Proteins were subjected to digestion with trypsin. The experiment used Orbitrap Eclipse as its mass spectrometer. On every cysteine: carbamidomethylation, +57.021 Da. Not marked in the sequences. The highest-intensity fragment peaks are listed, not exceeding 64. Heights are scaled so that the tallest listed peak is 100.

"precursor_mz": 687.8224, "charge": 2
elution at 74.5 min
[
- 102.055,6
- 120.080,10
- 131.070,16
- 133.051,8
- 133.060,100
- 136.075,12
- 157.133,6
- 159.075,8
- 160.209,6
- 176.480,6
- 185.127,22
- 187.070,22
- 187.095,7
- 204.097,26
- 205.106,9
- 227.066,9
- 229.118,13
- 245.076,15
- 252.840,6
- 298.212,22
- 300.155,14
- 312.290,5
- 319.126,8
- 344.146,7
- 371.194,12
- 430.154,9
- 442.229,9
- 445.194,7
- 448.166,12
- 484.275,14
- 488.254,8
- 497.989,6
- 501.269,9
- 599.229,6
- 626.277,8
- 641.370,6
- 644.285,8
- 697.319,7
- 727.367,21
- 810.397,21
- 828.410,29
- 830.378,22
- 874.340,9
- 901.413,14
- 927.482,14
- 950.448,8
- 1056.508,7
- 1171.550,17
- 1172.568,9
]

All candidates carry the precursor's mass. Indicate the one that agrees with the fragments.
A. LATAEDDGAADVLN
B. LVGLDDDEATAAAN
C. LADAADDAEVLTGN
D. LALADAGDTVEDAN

Answer: D
Count of matched b and y ions: 2 for A, 3 for B, 5 for C and 12 for D.

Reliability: very high
Annotation: 133.060: y1, 204.097: y2, 319.126: y3, 448.166: y4, 185.127: b2, 298.212: b3, 484.275: b5, 727.367: b8, 828.410: b9, 927.482: b10, 1056.508: b11, 1171.550: b12, 187.070: y2-NH3, 430.154: y4-H2O, 874.340: y9-NH3, 810.397: b9-H2O, 157.133: a2, 227.066: ED-H2O internal, 229.118: VE internal, 245.076: ED internal, 300.155: LAD internal, 344.146: VED internal, 371.194: ALAD internal, 445.194: DTVE internal, 102.055: Imm-E